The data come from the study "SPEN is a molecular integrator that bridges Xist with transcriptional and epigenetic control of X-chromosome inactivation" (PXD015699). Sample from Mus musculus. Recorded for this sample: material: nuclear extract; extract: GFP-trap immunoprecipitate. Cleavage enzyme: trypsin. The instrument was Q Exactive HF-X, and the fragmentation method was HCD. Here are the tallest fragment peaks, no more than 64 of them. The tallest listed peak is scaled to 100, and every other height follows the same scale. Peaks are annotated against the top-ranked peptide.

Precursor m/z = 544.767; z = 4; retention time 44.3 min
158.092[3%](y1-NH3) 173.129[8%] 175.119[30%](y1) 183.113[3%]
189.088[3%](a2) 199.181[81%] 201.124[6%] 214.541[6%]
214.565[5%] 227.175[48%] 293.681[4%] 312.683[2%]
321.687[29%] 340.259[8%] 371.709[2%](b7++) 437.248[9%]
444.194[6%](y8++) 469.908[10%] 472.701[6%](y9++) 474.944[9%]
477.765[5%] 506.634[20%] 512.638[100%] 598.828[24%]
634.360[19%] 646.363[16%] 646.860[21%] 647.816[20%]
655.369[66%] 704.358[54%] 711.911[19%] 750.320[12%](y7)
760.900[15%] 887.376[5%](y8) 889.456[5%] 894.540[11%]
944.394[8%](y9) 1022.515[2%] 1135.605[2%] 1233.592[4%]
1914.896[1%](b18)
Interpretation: SEKGVIQVYDLGHDGQGMSR
Match probability: 90%
Modifications: none; Elemental formula: C91H146N28O32S; Backbone bonds with an ion: 6 of 19; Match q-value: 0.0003; Source protein: Nuclear pore complex protein Nup155 (Nup155, Q99P88); Species: Mus musculus; Neutral mass: 2175.039 Da